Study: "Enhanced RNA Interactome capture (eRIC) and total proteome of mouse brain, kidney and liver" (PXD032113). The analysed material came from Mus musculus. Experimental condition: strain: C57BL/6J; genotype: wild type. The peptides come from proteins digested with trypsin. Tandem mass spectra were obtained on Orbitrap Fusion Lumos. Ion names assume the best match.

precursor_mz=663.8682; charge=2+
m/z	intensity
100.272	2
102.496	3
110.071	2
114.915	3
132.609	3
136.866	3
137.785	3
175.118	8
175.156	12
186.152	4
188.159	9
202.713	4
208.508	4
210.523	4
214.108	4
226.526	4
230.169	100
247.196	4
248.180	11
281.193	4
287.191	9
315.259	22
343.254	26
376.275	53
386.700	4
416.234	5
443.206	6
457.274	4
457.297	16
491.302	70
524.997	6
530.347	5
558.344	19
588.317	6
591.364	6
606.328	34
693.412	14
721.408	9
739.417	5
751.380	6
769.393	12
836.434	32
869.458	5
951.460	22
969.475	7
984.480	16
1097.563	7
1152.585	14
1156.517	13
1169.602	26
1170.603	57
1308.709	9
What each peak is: 230.17 -> tag ion, 315.26 -> a1, 343.25 -> b1, 376.28 -> y1, 457.30 -> b2, 491.30 -> y2, 530.35 -> a3, 558.34 -> b3, 588.32 -> y3-H2O, 606.33 -> y3, 693.41 -> a4, 721.41 -> b4, 751.38 -> y4-H2O, 769.39 -> y4, 836.43 -> b5, 951.46 -> b6, 984.48 -> y6
Interpretation: (tmt)-LNTYN(deam)DK(tmt)
Conf.: 99%
PTMs: a TMT 6/10/11-plex tag on the N-terminus, deamidation on N5 and a TMT 6/10/11-plex tag on K7
Error: -1.1 ppm
Share of listed intensity explained: 63%
Bond coverage: 6 of 6
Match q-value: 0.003
Source protein: Collagen alpha-1(XII) chain (Col12a1, Q60847)
Residues: 2380-2386
Residues whose order the peaks leave open: none